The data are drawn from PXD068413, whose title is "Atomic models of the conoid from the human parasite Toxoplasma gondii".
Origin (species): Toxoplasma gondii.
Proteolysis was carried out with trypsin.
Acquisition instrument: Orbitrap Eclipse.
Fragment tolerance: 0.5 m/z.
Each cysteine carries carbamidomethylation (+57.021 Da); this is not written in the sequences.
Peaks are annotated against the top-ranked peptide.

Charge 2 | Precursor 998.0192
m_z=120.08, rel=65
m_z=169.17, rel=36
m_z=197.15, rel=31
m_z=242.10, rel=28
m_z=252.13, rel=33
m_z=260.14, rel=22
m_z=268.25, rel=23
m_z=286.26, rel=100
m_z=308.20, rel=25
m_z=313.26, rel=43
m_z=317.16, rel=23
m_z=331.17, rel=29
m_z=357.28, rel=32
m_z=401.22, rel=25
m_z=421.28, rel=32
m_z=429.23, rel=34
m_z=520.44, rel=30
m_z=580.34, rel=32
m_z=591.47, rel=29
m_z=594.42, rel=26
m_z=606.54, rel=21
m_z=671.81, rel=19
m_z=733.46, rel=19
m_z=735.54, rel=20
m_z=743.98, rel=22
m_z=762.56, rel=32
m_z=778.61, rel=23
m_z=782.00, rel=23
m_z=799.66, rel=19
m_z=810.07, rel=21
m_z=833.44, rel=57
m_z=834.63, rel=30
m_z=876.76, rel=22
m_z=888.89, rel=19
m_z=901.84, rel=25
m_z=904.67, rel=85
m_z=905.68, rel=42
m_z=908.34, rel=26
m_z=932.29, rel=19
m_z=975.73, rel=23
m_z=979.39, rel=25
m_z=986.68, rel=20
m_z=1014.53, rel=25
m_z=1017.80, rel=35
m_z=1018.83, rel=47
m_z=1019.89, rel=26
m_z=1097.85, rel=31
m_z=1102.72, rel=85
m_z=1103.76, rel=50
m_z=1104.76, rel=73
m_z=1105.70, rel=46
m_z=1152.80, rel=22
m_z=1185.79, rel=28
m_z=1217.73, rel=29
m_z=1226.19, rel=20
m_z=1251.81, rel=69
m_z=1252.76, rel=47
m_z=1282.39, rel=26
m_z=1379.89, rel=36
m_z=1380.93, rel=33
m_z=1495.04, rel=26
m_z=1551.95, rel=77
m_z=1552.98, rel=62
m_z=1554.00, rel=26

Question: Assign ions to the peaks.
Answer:
mz,ion
904.67,y9
1551.95,y16
1104.76,y11
1251.81,y12
120.08,imm. F
1552.98,y16 M+1
1252.76,y12 M+1
1105.70,y11 M+1
313.26,b4-H2O
905.68,y9 M+1
1379.89,y14
1017.80,y10
1380.93,y14 M+1
762.56,y7
331.17,b4
242.10,b3-H2O
1495.04,y15
260.14,b3

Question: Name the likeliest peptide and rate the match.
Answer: SATALGDGAFSLAAQFAVAAR
Estimated confidence: near certain, 99%

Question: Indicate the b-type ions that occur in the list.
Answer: b3 and b4.

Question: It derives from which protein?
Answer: Uncharacterized protein (TGME49_229640, S8F075), residues 442 to 462.